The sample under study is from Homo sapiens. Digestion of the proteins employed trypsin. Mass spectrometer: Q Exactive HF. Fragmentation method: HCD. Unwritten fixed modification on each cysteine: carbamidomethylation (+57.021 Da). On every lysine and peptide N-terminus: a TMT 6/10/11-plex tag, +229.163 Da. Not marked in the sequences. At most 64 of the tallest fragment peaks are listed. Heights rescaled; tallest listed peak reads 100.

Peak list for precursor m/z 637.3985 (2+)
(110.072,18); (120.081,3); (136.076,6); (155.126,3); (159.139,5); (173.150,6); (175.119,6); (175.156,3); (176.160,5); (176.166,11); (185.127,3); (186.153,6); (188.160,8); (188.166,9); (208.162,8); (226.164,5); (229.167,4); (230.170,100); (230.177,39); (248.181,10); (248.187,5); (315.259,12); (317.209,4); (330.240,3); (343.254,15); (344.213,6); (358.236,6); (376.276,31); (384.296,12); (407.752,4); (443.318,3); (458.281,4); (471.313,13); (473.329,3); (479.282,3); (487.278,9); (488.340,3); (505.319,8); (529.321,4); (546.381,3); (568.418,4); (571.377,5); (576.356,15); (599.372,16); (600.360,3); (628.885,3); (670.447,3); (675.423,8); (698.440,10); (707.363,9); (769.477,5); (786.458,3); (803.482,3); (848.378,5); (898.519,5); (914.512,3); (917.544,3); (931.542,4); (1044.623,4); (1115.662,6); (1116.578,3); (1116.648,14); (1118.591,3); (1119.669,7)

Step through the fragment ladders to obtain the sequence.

The precursor has m/z 637.3985 and charge 2+, which gives a neutral mass of 1272.782 Da.

y ladder (C-terminus first), start = water + proton (19.018):
y1 376.276: +357.258 = K(+229.16)
y2 505.319: +129.043 = E
y3 576.356: +71.037 = A
y4 675.423: +99.067 = V
y5 803.482: +128.059 = Q
y6 931.542: +128.060 = Q
Going from the last y ion to the whole peptide (MH+): 342.25 = L/I with the terminal +229.16

b series read N-terminus first; origin at a proton (1.007):
b1 343.254: +342.247 = L/I with the terminal +229.16
b2 471.313: +128.059 = Q
b3 599.372: +128.059 = Q
b4 698.440: +99.068 = V
b5 769.477: +71.037 = A
b6 898.519: +129.042 = E
From the end of the b ladder to the whole peptide (MH+, less water): 357.26 = K(+229.16)

Peptide: LQQVAEK | calculated mass: 1272.781 Da. Note that the steps do not separate L from I.

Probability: 0.99
What each peak is: 230.170: intact tag, 315.259: a1, 343.254: b1, 376.276: y1, 443.318: a2, 471.313: b2, 505.319: y2, 571.377: a3, 576.356: y3, 599.372: b3, 628.885: parent-NH3^2+, 670.447: a4, 675.423: y4, 698.440: b4, 769.477: b5, 786.458: y5-NH3, 803.482: y5, 898.519: b6, 914.512: y6-NH3, 931.542: y6